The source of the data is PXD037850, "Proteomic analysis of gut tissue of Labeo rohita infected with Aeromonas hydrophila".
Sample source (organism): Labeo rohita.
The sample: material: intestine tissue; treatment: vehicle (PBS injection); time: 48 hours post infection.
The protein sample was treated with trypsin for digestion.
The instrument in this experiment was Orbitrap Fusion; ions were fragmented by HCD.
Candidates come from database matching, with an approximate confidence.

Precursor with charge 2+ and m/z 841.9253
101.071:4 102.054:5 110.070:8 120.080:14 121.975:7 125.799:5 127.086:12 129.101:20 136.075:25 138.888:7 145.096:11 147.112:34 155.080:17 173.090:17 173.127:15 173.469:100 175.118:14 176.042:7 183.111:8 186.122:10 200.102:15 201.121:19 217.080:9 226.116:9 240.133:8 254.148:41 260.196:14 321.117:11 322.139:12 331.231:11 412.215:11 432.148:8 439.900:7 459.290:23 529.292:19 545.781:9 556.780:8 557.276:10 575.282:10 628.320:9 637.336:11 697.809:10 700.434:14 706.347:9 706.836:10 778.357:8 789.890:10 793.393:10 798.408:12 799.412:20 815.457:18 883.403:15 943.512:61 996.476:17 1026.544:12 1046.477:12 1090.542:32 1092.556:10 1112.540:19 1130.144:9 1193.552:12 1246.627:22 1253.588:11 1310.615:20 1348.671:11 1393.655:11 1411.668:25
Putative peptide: ATVTGYM(ox)GADQLGAALK 0.99
Chemical formula: C72H119N19O25S | Calculated monoisotopic mass: 1681.8345 Da | Precursor mass error: +0.9 ppm | Matched intensity: 53% | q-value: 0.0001
Fragment annotation:
ion	m/z
y10	943.51
b3-H2O	254.15
y1	147.11
y11	1090.54
y14	1411.67
Imm-Y	136.08
y5	459.29
y13-CH4SO	1246.63
y1-H2O	129.10
y13	1310.62
int(TV)	201.12
y8	815.46
b2-H2O	155.08
b2	173.09
int(TV-CO)	173.13
int(GAA)	200.10
y2	260.20
y7	700.43
int(TGY)	322.14
y11-CH4SO	1026.54
b5-H2O	412.22
y14-H2O	1393.66
a2	145.10
y3	331.23
y12	1253.59
b6-H2O	575.28
y14^2+	706.35
y11^2+	545.78
int(TV-H2O)	183.11
Imm-Q	101.07